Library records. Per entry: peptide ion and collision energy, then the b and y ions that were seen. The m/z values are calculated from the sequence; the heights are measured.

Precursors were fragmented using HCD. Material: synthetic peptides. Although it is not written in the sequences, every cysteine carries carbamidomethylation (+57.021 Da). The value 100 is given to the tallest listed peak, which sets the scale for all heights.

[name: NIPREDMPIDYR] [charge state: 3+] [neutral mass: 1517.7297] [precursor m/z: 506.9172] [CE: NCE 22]
(175.119, 1) "y1"; (228.134, 10) "b2"; (325.187, 1) "b3"; (332.177, 11) "y5²⁺"; (338.182, 7) "y2"
(363.182, 1) "b6²⁺"; (397.697, 1) "y6²⁺"; (428.703, 1) "b7²⁺"; (453.209, 2) "y3"; (477.229, 1) "b8²⁺"
(566.293, 2) "y4"; (597.782, 1) "y9²⁺"; (610.331, 1) "b5"; (646.309, 100) "y10²⁺"; (663.346, 8) "y5"
(702.851, 1) "y11²⁺"; (725.358, 2) "b6"; (794.387, 1) "y6"; (856.398, 4) "b7"; (1038.456, 1) "y8"
//

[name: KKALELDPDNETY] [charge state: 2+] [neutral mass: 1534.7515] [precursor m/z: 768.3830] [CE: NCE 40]
(182.081, 100) "y1"; (257.197, 32) "b2"; (283.129, 59) "y2"; (328.234, 18) "b3"; (342.226, 2) "b6²⁺"
(399.740, 5) "b7²⁺"; (441.318, 21) "b4"; (505.779, 5) "b9²⁺"; (562.801, 2) "b10²⁺"; (570.361, 26) "b5"
(627.322, 1) "b11²⁺"; (683.445, 23) "b6"; (738.294, 4) "y6"; (798.472, 59) "b7"; (1010.552, 10) "b9"
(1124.595, 6) "b10"; (1253.637, 2) "b11"
//

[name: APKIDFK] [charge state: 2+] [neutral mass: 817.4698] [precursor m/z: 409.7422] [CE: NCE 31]
(147.113, 38) "y1"; (169.097, 13) "b2"; (263.155, 1) "b5²⁺"; (294.181, 100) "y2"; (297.192, 8) "b3"
(325.697, 4) "y5²⁺"; (374.224, 50) "y6²⁺"; (409.208, 14) "y3"; (410.276, 2) "b4"; (522.292, 30) "y4"
(525.303, 27) "b5"; (650.387, 36) "y5"; (747.440, 14) "y6"
//

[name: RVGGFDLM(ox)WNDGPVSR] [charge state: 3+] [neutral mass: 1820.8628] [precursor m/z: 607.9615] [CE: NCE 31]
(175.119, 10) "y1"; (229.640, 4) "y4²⁺"; (256.177, 2) "b2"; (258.150, 1) "y5²⁺"; (262.151, 17) "y2"
(313.198, 1) "b3"; (316.661, 3) "b6²⁺"; (361.219, 3) "y3"; (370.220, 3) "b4"; (373.203, 6) "b7²⁺"
(446.721, 5) "b8²⁺"; (458.272, 18) "y4"; (465.725, 1) "y8²⁺"; (515.294, 91) "y5"; (517.288, 8) "b5"
(539.243, 2) "y9²⁺"; (539.761, 2) "b9²⁺"; (596.782, 1) "b10²⁺"; (630.321, 45) "y6"; (632.315, 100) "b6"
(654.296, 1) "b11²⁺"; (682.806, 1) "b12²⁺"; (744.363, 49) "y7"; (745.399, 78) "b7"; (755.343, 4) "y13²⁺"
(892.435, 54) "b8"; (930.443, 49) "y8"; (1077.478, 2) "y9"; (1078.514, 4) "b9"; (1307.584, 1) "b11"
(1364.605, 2) "b12"
//

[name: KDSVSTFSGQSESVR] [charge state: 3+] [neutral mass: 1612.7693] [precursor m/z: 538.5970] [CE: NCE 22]
(175.119, 8) "y1"; (244.129, 2) "b2"; (274.187, 2) "y2"; (289.151, 14) "y5²⁺"; (353.180, 12) "y6²⁺"
(361.219, 20) "y3"; (381.691, 7) "y7²⁺"; (383.193, 3) "b7²⁺"; (425.207, 27) "y8²⁺"; (426.709, 14) "b8²⁺"
(430.230, 10) "b4"; (455.219, 8) "b9²⁺"; (490.262, 27) "y4"; (498.741, 7) "y9²⁺"; (517.262, 9) "b5"
(519.249, 13) "b10²⁺"; (549.265, 4) "y10²⁺"; (562.765, 11) "b11²⁺"; (577.294, 100) "y5"; (592.781, 6) "y11²⁺"
(618.309, 37) "b6"; (705.353, 25) "y6"; (762.374, 35) "y7"; (765.378, 43) "b7"; (849.406, 38) "y8"
(852.410, 26) "b8"; (909.431, 14) "b9"; (1037.490, 8) "b10"
//

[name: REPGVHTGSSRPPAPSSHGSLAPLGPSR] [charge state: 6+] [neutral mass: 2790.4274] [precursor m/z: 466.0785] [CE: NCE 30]
(175.119, 11) "y1"; (180.106, 13) "y3²⁺"; (208.616, 7) "y4²⁺"; (262.151, 11) "y2"; (313.685, 11) "y6²⁺"
(359.204, 28) "y3"; (383.204, 5) "b3"; (416.225, 92) "y4"; (421.218, 2) "b12³⁺"; (461.230, 2) "b9²⁺"
(477.248, 2) "b14³⁺"; (529.309, 28) "y5"; (539.294, 2) "b5"; (543.290, 3) "y17³⁺"; (567.620, 4) "b17³⁺"
(613.307, 4) "b18³⁺"; (626.362, 18) "y6"; (632.314, 9) "b19³⁺"; (661.324, 26) "b20³⁺"; (699.019, 5) "b21³⁺"
(722.698, 4) "b22³⁺"; (834.422, 100) "b8"
//